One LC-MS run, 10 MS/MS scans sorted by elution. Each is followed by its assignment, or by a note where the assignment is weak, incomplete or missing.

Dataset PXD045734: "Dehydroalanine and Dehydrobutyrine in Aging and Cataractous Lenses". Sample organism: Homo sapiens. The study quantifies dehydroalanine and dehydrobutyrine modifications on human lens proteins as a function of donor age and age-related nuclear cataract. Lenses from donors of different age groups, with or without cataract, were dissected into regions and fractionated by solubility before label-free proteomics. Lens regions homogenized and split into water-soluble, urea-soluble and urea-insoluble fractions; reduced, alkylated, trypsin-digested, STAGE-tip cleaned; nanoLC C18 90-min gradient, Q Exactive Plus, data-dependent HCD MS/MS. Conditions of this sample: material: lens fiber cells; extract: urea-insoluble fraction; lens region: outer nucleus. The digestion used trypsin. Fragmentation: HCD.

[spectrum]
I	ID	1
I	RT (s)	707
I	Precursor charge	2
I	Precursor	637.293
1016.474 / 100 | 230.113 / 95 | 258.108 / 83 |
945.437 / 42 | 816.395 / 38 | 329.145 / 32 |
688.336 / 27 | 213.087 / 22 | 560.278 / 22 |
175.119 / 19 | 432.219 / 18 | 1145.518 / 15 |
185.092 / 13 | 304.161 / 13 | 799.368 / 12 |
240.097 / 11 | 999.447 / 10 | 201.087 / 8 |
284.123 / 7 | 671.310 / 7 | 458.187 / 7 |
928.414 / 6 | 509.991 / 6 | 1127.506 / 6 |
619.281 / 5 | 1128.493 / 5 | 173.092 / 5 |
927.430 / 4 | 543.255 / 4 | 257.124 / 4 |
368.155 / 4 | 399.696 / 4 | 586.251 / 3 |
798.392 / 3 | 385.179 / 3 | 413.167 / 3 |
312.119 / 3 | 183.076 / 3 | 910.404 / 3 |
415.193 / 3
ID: [Carbamidomethyl]-AEAEQQQQER [0.85] / none of these [0.15]
Formula: C49H80N18O22; Calculated mass: 1272.5695 Da; Backbone bonds with an ion: 9 of 9
Peaks accounted for: int EA-CO at 173.092; y1 at 175.119; int EA-H2O at 183.076; int EA at 201.087; a2 at 230.113; b2-H2O at 240.097; int QQ at 257.124; b2 at 258.108; y2 at 304.161; b3 at 329.145; int QQQ at 385.179; y6-H2O++ at 399.696; y3-NH3 at 415.193; y3 at 432.219; b4 at 458.187; y4-NH3 at 543.255; y4 at 560.278; b5 at 586.251; y5-NH3 at 671.310; y5 at 688.336; y6-NH3 at 799.368; y6 at 816.395; y7-H2O at 927.430; y7-NH3 at 928.414; y7 at 945.437; y8-NH3 at 999.447; y8 at 1016.474; y9-H2O at 1127.506; y9-NH3 at 1128.493; y9 at 1145.518

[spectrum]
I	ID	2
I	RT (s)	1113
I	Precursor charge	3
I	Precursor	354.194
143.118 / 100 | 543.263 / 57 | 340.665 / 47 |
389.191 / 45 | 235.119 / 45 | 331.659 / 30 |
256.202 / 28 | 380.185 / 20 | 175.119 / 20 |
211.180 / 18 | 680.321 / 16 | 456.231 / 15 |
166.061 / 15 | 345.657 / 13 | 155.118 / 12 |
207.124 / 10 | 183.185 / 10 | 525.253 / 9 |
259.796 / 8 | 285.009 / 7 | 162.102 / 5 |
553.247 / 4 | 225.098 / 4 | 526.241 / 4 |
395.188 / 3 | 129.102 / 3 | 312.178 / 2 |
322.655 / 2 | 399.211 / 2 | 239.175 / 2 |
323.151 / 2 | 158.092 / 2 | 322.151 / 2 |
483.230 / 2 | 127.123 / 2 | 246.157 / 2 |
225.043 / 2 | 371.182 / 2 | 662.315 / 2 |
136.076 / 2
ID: [Carbamidomethyl]-LIPHSGSHR [0.70] / none of these [0.30]
Peaks accounted for: a1 at 143.118; y1-NH3 at 158.092; y1 at 175.119; int PH-CO at 207.124; int HS at 225.098; int PH at 235.119; a2 at 256.202; y7+++ at 259.796; y2 at 312.178; int PHS at 322.151; y6-H2O++ at 331.659; y6++ at 340.665; y7-H2O++ at 380.185; y7++ at 389.191; y3 at 399.211; y4 at 456.231; y5-H2O at 525.253; y5-NH3 at 526.241; y5 at 543.263; y6-H2O at 662.315; y6 at 680.321

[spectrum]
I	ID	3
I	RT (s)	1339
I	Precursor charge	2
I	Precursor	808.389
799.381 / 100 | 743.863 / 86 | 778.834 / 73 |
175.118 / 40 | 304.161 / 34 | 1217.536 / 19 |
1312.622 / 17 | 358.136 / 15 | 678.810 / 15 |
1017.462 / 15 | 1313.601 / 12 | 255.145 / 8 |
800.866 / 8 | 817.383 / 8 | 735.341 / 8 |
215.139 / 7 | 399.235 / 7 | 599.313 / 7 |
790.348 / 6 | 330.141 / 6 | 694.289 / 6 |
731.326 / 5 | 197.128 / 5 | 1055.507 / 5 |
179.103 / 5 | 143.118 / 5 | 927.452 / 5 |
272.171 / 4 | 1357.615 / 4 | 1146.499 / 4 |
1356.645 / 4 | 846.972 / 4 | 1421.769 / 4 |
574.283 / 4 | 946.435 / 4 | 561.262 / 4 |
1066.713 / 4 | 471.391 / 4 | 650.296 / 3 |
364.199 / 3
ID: EIRAEAEQQQQ[Deamidated]ER [0.85] / EIRAEAEQQQ[Deamidated]QER [0.15]
Too few site-determining ions to place the modification firmly.
Formula: C64H106N22O27; Calculated mass: 1614.7598 Da; Backbone bonds with an ion: 9 of 12
Peaks accounted for (top candidate): y1 at 175.118; a2 at 215.139; y2 at 304.161; b3 at 399.235; y4 at 561.262; b5 at 599.313; y11-NH3++ at 678.810; y12++ at 743.863; y6 at 817.383; b8 at 927.452; y8 at 1017.462; b9 at 1055.507; y9 at 1146.499; y10 at 1217.536; b11 at 1312.622

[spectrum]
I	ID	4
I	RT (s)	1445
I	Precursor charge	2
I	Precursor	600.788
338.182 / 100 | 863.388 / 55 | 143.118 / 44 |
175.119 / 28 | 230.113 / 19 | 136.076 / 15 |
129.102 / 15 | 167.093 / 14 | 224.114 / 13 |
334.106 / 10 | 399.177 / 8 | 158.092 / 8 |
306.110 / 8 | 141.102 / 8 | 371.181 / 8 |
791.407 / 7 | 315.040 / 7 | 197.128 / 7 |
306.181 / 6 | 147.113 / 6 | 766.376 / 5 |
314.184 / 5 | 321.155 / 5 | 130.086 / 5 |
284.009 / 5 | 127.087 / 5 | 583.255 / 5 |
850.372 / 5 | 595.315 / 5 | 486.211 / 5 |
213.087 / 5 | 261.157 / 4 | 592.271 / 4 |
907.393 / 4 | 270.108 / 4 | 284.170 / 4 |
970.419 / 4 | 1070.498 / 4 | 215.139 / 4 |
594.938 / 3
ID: [Carbamidomethyl]-LYEREDYR [0.30] / none of these [0.70]
Peaks accounted for: Imm-Y at 136.076; a1 at 143.118; y1-NH3 at 158.092; y1 at 175.119; a2 at 306.181; y2-NH3 at 321.155; y2 at 338.182; prec-NH3++ at 592.271; y6-NH3 at 850.372; b6 at 863.388

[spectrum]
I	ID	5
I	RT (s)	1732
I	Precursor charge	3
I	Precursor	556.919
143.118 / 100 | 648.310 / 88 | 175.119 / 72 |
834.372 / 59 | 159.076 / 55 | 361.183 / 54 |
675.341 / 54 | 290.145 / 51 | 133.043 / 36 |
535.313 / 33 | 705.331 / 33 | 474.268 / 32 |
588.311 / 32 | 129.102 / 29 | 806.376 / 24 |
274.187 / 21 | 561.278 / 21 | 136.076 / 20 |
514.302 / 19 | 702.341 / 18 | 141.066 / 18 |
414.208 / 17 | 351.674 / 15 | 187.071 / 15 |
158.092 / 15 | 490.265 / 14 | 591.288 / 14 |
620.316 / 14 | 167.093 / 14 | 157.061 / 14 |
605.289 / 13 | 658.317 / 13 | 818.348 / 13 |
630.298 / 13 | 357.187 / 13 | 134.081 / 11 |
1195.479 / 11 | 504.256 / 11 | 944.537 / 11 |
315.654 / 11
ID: [Carbamidomethyl]-RAEFSGEC[Carbamidomethyl]SNLADR [0.70] / none of these [0.30]
Peaks accounted for: Imm-C(cam) at 133.043; b2-H2O++ at 134.081; y1-NH3 at 158.092; int GE-CO at 159.076; y1 at 175.119; int GE at 187.071; y2 at 290.145; b5-H2O++ at 315.654; y3 at 361.183; b3 at 414.208; y4 at 474.268; b4 at 561.278; y5 at 588.311; a5 at 620.316; b5-H2O at 630.298; b5 at 648.310; y6-NH3 at 658.317; y6 at 675.341; b6 at 705.331; a7 at 806.376; y7-NH3 at 818.348; b7 at 834.372; b10 at 1195.479

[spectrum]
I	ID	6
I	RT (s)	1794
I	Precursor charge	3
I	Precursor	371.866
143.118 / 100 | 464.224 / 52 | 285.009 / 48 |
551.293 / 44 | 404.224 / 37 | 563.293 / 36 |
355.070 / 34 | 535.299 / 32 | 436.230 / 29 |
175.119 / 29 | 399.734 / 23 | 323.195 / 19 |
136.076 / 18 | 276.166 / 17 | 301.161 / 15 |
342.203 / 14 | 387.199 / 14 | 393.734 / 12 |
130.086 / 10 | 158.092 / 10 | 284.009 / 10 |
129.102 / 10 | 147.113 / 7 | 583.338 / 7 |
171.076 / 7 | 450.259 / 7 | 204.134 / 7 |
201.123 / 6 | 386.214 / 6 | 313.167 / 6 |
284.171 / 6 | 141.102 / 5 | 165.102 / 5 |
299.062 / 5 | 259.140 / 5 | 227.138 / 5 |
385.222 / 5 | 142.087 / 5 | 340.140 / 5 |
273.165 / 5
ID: [Carbamidomethyl]-RSYVFQTR [0.70] / none of these [0.30]
Peaks accounted for: Imm-Y at 136.076; y1-NH3 at 158.092; y1 at 175.119; y2-NH3 at 259.140; a2 at 273.165; y2 at 276.166; b2 at 301.161; y3-H2O at 386.214; y3-NH3 at 387.199; y3 at 404.224; a3 at 436.230; b3 at 464.224; a4 at 535.299; y4 at 551.293; b4 at 563.293

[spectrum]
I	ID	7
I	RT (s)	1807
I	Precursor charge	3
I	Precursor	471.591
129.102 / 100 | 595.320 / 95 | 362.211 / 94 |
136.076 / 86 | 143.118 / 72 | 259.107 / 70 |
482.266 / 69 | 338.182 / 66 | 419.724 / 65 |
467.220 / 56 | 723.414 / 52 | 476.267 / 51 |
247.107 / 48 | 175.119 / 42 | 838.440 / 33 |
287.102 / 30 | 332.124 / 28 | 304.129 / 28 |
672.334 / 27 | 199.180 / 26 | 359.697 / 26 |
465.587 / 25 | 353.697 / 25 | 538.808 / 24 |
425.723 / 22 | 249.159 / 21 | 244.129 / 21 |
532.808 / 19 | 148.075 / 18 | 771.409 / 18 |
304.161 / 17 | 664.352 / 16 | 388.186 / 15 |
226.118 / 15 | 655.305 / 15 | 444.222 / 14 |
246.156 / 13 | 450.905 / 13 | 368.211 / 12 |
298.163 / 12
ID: [Carbamidomethyl]-QYLLDKKEYR [0.45] / none of these [0.55]
Peaks accounted for: Imm-Y at 136.076; y1 at 175.119; int DK at 244.129; y4++ at 298.163; b2-NH3 at 332.124; y2 at 338.182; y5-NH3++ at 353.697; y5++ at 362.211; y6++ at 419.724; b3-H2O at 444.222; prec-H2O+++ at 465.587; y3 at 467.220; y7++ at 476.267; y8++ at 532.808; y4 at 595.320; b5-H2O at 672.334; y5 at 723.414; y6 at 838.440

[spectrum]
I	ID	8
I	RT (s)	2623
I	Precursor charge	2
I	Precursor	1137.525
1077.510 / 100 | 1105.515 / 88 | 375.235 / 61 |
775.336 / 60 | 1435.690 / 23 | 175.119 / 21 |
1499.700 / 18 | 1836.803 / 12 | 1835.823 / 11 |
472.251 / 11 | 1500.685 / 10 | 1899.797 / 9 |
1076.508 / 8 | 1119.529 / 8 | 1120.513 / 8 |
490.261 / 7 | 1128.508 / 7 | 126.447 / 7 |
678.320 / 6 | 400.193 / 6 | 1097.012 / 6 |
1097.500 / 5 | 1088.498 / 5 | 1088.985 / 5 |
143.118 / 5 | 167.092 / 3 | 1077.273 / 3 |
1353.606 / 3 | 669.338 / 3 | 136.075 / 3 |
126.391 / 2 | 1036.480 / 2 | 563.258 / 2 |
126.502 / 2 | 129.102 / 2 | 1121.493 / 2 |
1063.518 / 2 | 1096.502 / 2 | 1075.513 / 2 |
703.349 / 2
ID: [Carbamidomethyl]-RGEYPDYQQWM[Oxidation]GLSDSIR [0.30] / RGE[Carbamidomethyl]YPDYQQWM[Oxidation]GLSDSIR [0.05] / none of these [0.65]
Too few site-determining ions to place the modification firmly.
Peaks accounted for (top candidate): Imm-Y at 136.075; y1 at 175.119; y3 at 375.235; b3 at 400.193; y4-H2O at 472.251; y4 at 490.261; b4 at 563.258; b6 at 775.336; prec-CH4SO++ at 1105.515; prec-H2O++ at 1128.508; y12-CH4SO at 1435.690; y12 at 1499.700; b15 at 1899.797

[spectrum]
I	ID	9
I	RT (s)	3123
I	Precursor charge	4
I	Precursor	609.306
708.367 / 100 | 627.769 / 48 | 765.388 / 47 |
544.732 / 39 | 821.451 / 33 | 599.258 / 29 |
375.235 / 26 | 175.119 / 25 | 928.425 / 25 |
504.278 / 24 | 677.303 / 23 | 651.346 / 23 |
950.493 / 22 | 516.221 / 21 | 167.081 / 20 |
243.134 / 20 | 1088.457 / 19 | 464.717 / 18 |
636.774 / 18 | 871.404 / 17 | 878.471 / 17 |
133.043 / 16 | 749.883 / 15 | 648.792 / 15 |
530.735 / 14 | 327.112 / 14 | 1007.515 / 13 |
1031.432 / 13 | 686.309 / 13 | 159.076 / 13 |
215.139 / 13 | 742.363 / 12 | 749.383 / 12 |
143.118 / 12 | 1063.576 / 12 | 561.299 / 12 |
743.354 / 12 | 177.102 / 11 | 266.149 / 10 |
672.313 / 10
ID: RHEFTAE[Carbamidomethyl]C[Carbamidomethyl]PSVLELGFETVR [0.45] / RH[Carbamidomethyl]EFTAEC[Carbamidomethyl]PSVLELGFETVR [0.15] / [Carbamidomethyl]-RHEFTAEC[Carbamidomethyl]PSVLELGFETVR [0.05] / RHE[Carbamidomethyl]FTAEC[Carbamidomethyl]PSVLELGFETVR [0.05] / none of these [0.30]
Too few site-determining ions to place the modification firmly.
Peaks accounted for (top candidate): Imm-C(cam) at 133.043; y1 at 175.119; int LE-CO at 215.139; int LE at 243.134; y3 at 375.235; b7++ at 464.717; y4 at 504.278; b8++ at 544.732; b10-H2O++ at 627.769; b10++ at 636.774; y5 at 651.346; b11-H2O++ at 677.303; b11++ at 686.309; y6 at 708.367; b6 at 742.363; y7 at 821.451; b7 at 928.425; y8 at 950.493; y9 at 1063.576; b8 at 1088.457

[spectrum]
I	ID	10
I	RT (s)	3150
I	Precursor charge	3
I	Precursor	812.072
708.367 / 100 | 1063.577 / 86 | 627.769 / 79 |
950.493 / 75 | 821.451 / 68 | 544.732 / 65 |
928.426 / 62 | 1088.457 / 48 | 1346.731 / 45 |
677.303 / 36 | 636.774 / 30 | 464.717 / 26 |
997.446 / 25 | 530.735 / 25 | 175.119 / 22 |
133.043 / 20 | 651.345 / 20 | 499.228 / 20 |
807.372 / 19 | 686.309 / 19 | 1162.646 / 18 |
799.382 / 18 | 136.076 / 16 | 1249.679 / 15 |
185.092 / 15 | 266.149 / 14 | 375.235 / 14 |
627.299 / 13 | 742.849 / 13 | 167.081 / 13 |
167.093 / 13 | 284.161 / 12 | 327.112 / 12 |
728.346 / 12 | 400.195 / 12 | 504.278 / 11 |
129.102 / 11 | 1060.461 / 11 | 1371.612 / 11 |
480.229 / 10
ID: [Carbamidomethyl]-RHEFTAEC[Carbamidomethyl]PSVLELGFETVR [0.55] / RH[Carbamidomethyl]EFTAEC[Carbamidomethyl]PSVLELGFETVR [0.10] / none of these [0.35]
Too few site-determining ions to place the modification firmly.
Peaks accounted for (top candidate): Imm-C(cam) at 133.043; int PS-H2O at 167.081; b2-H2O++ at 167.093; y1 at 175.119; int PS at 185.092; int PSV-H2O at 266.149; int PSV at 284.161; y3 at 375.235; b6++ at 400.195; b7++ at 464.717; b3 at 480.229; y4 at 504.278; b8++ at 544.732; b4 at 627.299; b10-H2O++ at 627.769; b10++ at 636.774; y5 at 651.345; b11-H2O++ at 677.303; b11++ at 686.309; y6 at 708.367; b5 at 728.346; b12++ at 742.849; b6 at 799.382; b13++ at 807.372; y7 at 821.451; b7 at 928.426; y8 at 950.493; a8 at 1060.461; y9 at 1063.577; b8 at 1088.457; y10 at 1162.646; y11 at 1249.679; y12 at 1346.731; b11 at 1371.612